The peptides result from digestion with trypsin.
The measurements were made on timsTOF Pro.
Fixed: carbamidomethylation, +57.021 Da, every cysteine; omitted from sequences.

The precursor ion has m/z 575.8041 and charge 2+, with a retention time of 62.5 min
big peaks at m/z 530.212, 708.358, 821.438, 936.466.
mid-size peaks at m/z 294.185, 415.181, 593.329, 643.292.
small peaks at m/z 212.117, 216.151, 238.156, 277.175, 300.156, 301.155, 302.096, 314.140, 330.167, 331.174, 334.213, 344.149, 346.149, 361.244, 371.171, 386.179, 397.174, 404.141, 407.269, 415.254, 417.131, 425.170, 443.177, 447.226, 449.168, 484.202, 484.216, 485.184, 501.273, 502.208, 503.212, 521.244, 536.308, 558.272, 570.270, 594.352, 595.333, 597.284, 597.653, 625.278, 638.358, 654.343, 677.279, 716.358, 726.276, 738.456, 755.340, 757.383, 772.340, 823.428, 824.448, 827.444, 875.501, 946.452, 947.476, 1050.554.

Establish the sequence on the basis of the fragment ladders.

Since the precursor at m/z 575.8041 has charge 2+, its neutral mass is 1149.594 Da.

y ladder (C-terminus first), start = water + proton (19.018):
y2 294.185: +275.167 = possibly F + K (order not shown)
y3 407.269: +113.084 = L/I
y4 536.308: +129.039 = E
y5 593.329: +57.021 = G
y6 708.358: +115.029 = D
y7 821.438: +113.080 = L/I
y8 936.466: +115.028 = D
Delta mass, final y ion to intact peptide (MH+): 214.13 = possibly L/I + T (order not shown)

Starting from a proton (1.007), the b series reads from the N-terminus:
b? 330.167: +329.160 = an unassigned stretch
b? 558.272: +228.105 = possibly D + L/I, or E + V, or M + P, or N + N (order not shown)

Putting the steps together: <gap 214.13>DLDGEL<gap 275.167>. This is not a full sequence. L stands for leucine or isoleucine, which have the same mass.

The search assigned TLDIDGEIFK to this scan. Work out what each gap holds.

- TL: calculated 214.132, observed 214.13
- FK: calculated 275.163, observed 275.167
The peptide's calculated mass is 1149.592 Da.

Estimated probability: 99%
Peak identities:
y2	294.185
int(GEI)	300.156
int(DGE)	302.096
b3	330.167
y3	407.269
int(IDGE)	415.181
int(GEIF)	447.226
y4	536.308
b5	558.272
y5	593.329
b6-H2O	597.284
y6	708.358
y7	821.438
y8	936.466